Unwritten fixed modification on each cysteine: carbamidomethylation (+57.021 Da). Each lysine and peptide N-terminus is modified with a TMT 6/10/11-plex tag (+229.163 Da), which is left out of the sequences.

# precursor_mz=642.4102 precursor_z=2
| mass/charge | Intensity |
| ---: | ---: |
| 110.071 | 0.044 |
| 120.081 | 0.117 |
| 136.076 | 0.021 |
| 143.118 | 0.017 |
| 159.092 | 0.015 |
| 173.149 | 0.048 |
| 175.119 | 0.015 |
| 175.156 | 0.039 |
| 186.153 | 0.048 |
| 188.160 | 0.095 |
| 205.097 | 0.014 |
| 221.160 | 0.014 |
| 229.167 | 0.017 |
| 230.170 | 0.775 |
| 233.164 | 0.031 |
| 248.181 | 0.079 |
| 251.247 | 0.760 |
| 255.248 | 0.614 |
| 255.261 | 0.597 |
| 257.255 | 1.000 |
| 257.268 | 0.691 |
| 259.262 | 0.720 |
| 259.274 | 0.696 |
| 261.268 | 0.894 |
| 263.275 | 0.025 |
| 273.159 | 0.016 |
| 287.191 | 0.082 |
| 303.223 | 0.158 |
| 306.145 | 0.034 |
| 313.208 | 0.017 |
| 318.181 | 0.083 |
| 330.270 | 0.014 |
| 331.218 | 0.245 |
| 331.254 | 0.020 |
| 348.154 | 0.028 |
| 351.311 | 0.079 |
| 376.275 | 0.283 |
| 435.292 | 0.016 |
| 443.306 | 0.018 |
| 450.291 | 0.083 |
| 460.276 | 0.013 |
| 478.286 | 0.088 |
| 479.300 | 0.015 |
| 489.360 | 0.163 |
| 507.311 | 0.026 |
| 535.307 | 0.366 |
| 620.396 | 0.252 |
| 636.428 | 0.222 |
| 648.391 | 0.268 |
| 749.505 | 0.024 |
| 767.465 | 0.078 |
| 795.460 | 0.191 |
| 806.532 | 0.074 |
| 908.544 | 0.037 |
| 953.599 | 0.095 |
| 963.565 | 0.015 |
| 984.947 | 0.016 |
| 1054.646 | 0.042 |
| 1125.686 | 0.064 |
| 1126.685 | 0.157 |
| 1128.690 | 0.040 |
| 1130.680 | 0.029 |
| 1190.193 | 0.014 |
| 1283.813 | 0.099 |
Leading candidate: TFGIFIK
Confidence: 99%
Other possibilities: n/a
Monoisotopic mass: 1282.8055 Da
Protein match: Cadherin domain-containing protein (MGAL_10B018483, A0A8B6CGP2)
Order not shown by the fragments: none
Assignments: 376.275 y1; 489.360 y2; 636.428 y3; 749.505 y4; 806.532 y5; 953.599 y6; 331.218 b1; 478.286 b2; 535.307 b3; 648.391 b4; 795.460 b5; 908.544 b6; 460.276 b2-H2O; 303.223 a1; 450.291 a2; 507.311 a3; 620.396 a4; 767.465 a5; 1283.813 parent; 318.181 internal-FGI; 120.081 immonium F; 230.170 intact tag

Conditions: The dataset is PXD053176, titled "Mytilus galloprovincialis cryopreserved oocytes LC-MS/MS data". Species: Mytilus galloprovincialis. Sample details: material: oocytes; multiplexed conditions: seawater control, DMSO 1.5 M, ethylene glycol 1.5 M, each cryoprotectant with flash freezing or monitored slow freezing; fraction: 8. Digestion protease: trypsin. Measurements were performed with LTQ Orbitrap Elite as the instrument.